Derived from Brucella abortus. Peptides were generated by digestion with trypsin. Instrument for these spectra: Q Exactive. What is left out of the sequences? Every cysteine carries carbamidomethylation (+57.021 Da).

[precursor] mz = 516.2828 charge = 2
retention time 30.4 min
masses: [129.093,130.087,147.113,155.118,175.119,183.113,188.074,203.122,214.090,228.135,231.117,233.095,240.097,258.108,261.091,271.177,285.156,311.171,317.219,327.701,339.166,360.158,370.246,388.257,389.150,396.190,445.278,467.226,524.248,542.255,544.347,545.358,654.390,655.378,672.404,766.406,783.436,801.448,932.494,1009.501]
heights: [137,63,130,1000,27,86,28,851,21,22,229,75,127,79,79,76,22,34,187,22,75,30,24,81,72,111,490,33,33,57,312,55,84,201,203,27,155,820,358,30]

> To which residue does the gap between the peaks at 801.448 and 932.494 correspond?
The observed gap, 131.046, agrees with the residue mass of methionine (M), 131.040.

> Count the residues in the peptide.
A total of 10 residues.

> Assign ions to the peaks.
147.113 y1 | 317.219 y3 | 388.257 y4 | 445.278 y5 | 544.347 y6 | 672.404 y7 | 801.448 y8 | 932.494 y9 | 231.117 b2 | 360.158 b3 | 130.087 y1-NH3 | 370.246 y4-H2O | 655.378 y7-NH3 | 783.436 y8-H2O | 203.122 a2 | 228.135 internal QV | 233.095 internal ME-CO | 240.097 internal EQ-H2O | 258.108 internal EQ | 261.091 internal ME | 285.156 internal QVG | 389.150 internal MEQ

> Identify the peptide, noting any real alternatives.
VMEQVGAGIK
Confidence in the match: confident

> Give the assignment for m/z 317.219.
The m/z 317.219 peak is y3, meaning the last 3 residues (GIK), charge 1+.

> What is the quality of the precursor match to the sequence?
The mass error is +2.8 ppm, as the calculated m/z is 516.2813.

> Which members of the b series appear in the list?
b2 and b3.

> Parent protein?
Malate dehydrogenase (mdh, Q57AX1), residues 99 to 108.